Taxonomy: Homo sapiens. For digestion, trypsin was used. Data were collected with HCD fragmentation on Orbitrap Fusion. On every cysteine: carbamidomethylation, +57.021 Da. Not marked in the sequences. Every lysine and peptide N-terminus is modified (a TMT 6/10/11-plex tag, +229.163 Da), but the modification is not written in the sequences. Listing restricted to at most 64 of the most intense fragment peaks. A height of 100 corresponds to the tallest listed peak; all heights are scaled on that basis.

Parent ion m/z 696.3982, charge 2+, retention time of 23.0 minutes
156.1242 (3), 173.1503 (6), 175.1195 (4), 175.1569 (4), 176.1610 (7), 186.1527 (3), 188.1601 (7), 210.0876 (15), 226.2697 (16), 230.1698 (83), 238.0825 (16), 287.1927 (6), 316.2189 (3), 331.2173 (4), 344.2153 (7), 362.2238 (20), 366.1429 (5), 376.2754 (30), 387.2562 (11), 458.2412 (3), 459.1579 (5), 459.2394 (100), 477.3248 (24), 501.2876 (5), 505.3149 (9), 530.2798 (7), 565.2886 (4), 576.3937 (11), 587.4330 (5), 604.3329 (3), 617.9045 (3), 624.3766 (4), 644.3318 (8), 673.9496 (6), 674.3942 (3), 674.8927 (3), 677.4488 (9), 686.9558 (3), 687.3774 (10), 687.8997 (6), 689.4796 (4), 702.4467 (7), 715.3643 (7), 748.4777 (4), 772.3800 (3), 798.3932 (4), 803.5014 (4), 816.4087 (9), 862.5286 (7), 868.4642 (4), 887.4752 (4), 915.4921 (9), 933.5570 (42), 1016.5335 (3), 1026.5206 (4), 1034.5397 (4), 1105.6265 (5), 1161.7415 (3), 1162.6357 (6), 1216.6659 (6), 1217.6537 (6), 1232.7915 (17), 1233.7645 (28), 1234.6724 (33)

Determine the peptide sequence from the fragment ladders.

Given a precursor m/z of 696.3982 and a charge of 2+, the neutral mass equals 1390.782 Da.

y ladder, starting at 19.018 for water plus a proton, read from the C-terminus:
y1 376.2754: +357.2576 = K(+229.16)
y2 477.3248: +101.0494 = T
y3 576.3937: +99.0689 = V
y4 677.4488: +101.0551 = T
y5 748.4777: +71.0289 = A
y6 862.5286: +114.0509 = N
y7 933.5570: +71.0284 = A
Gap between the last y ion and the whole peptide (MH+): 458.23 = a gap (could be D + N, after taking off the terminal +229.16, in either order)

From a start of one proton (1.007), the b ions read from the N-terminal end:
b1 287.1927: +286.1854 = G with the terminal +229.16
b2 344.2153: +57.0226 = G
b3 459.2394: +115.0241 = possibly D
b4 530.2798: +71.0404 = A
b5 644.3318: +114.0520 = N
b6 715.3643: +71.0325 = A
b7 816.4087: +101.0444 = T
b9 1016.5335: +200.1248 = a gap (could be L/I + S, or T + V, in either order)
Delta (MH+ - H2O - last b): 357.25 = K(+229.16)

The steps fix GG<gap 115.0241>ANATVTK, where a mass stands for residues that they leave open.

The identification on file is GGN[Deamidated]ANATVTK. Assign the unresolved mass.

115.0241 = N[Deamidated] (calculated 115.027)
Peptide mass: 1390.782 Da (calculated).

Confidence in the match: almost certain
Assigned peaks:
- 459.2394: b3
- 230.1698: whole tag
- 933.5570: y7
- 376.2754: y1
- 477.3248: y2
- 576.3937: y3
- 816.4087: b7
- 677.4488: y4
- 644.3318: b5
- 715.3643: b6
- 862.5286: y6
- 344.2153: b2
- 530.2798: b4
- 287.1927: b1
- 1105.6265: y9
- 798.3932: b7-H2O
- 748.4777: y5
- 1016.5335: b9
- 316.2189: a2